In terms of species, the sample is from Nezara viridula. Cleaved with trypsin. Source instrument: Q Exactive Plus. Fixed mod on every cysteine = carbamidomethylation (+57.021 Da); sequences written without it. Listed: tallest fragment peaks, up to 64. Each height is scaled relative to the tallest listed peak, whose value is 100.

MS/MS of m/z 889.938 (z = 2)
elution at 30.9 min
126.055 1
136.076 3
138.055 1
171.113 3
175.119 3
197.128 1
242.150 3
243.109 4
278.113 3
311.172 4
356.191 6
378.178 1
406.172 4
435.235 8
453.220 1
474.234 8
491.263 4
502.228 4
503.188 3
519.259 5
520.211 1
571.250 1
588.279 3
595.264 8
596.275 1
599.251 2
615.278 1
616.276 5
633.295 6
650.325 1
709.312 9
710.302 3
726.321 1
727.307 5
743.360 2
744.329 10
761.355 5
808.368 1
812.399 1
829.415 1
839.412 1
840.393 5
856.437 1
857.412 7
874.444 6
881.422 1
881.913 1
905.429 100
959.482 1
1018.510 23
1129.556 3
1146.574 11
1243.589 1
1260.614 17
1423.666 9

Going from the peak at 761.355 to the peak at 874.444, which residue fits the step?
The difference is 113.089, which corresponds to leucine or isoleucine (L/I), residue mass 113.084.

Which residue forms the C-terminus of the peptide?
R (arginine).

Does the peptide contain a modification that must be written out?
Negative.

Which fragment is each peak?
y1 +R at 175.119, y3 +PY at 435.235, y4 +C at 595.264, y5 +N at 709.312, y6 +V at 808.368, y7 +P at 905.429, y7²⁺ at 453.220, y8 +L at 1018.510, y9 +Q at 1146.574, y10 +N at 1260.614, y11 +Y at 1423.666, b2 +LG at 171.113, b3 +A at 242.150, b4 +N at 356.191, b5 +Y at 519.259, b6 +N at 633.295, b7 +Q at 761.355, b8 +L at 874.444, y9-NH3 at 1129.556, y10-NH3 at 1243.589, b5-NH3 at 502.228, b6-H2O at 615.278, b6-NH3 at 616.276, b7-NH3 at 744.329, b8-H2O at 856.437, b8-NH3 at 857.412, a5 at 491.263, precursor-NH3²⁺ at 881.422, int. PV at 197.128, int. NQ at 243.109, int. NY at 278.113, int. PVN at 311.172, int. YNQ at 406.172, int. NYNQ at 520.211, imm Y at 136.076

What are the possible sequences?
1) LGANYNQLPVNCPYR, probability 99%

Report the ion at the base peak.
m/z: 905.429 | Ion: y7 | Description: the last 7 residues (PVNCPYR), charge 1+

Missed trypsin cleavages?
Zero.

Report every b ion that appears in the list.
b2, b3, b4, b5, b6, b7 and b8.